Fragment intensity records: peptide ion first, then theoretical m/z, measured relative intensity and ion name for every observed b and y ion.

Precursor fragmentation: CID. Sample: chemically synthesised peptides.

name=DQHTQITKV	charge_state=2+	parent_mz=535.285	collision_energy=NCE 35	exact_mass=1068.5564
# Product m/z	rel. int.	Annotation
826.478	49	y7
824.390	85	b7
723.342	65	b6
689.419	52	y6
610.258	26	b5
588.372	15	y5
482.199	27	b4
477.772	67	y8 2+
476.746	72	b8 2+
460.313	56	y4
413.743	100	y7 2+
412.698	8	b7 2+
381.152	27	b3
362.175	5	b6 2+
347.229	37	y3
345.213	7	y6 2+
294.689	2	y5 2+
246.181	24	y2
244.093	17	b2
230.660	7	y4 2+

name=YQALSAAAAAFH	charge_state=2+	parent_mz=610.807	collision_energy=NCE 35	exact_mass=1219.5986
# Product m/z	rel. int.	Annotation
1065.536	2	b11
929.484	100	y10
918.468	3	b10
858.447	31	y9
847.431	8	b9
776.394	7	b8
745.363	58	y8
705.357	7	b7
658.331	24	y7
634.320	7	b6
587.294	23	y6
563.282	7	b5
529.275	3	y11 2+
516.257	19	y5
476.250	17	b4
445.219	16	y4
374.182	11	y3
363.166	27	b3
303.145	4	y2
292.129	39	b2

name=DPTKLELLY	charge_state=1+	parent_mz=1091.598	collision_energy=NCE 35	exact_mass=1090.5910
# Product m/z	rel. int.	Annotation
976.571	31	y8
910.524	100	b8
879.519	4	y7
797.440	33	b7
778.471	4	y6
684.356	10	b6
555.314	6	b5
537.292	4	y4
442.230	3	b4

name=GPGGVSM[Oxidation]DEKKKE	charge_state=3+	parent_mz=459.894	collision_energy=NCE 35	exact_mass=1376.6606
# Product m/z	rel. int.	Annotation
717.287	2	b8
615.811	5	b12 2+
612.300	100	y11 2+
583.790	14	y10 2+
555.279	9	y9 2+
551.763	2	b11 2+
505.745	21	y8 2+
368.193	5	b5
331.198	4	y5 2+
276.155	1	y2
269.124	2	b4
212.103	2	b3
155.081	5	b2

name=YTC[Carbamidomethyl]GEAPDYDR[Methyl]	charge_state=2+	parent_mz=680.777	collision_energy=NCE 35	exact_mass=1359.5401
# Product m/z	rel. int.	Annotation
1172.420	5	b10
1096.436	31	y9
1057.393	3	b9
936.406	56	y8
894.330	4	b8
879.384	18	y7
779.303	1	b7
750.342	95	y6
611.213	35	b5
599.246	14	y10 2+
582.252	7	y4
548.722	100	y9 2+
482.170	7	b4
467.225	61	y3
425.149	9	b3
375.674	3	y6 2+
340.156	1	y5 2+
304.162	3	y2
265.118	7	b2

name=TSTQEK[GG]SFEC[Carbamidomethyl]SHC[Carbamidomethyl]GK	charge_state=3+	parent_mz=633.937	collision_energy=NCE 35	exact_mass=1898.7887
# Product m/z	rel. int.	Annotation
1152.517	1	b9
1111.430	2	y9
1024.397	2	y8
1023.474	1	b8
899.878	13	y14 2+
877.329	6	y7
876.406	2	b7
856.362	100	y13 2+
848.838	2	b13 2+
805.838	30	y12 2+
789.374	4	b6
768.823	4	b12 2+
748.286	10	y6
741.809	32	y11 2+
677.287	21	y10 2+
656.777	1	b10 2+
588.256	12	y5
576.762	7	b9 2+
556.218	15	y9 2+
547.236	5	b5
512.241	8	b8 2+
501.224	6	y4
438.707	2	b7 2+
418.193	1	b4
374.647	4	y6 2+
364.165	6	y3
294.632	2	y5 2+
189.087	2	b2

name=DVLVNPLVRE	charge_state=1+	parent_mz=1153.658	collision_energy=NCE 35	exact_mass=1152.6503
# Product m/z	rel. int.	Annotation
1038.631	100	y9
1006.604	14	b9
939.562	4	y8
850.503	2	b8
826.478	2	y7
751.435	2	b7
727.410	3	y6
613.367	7	y5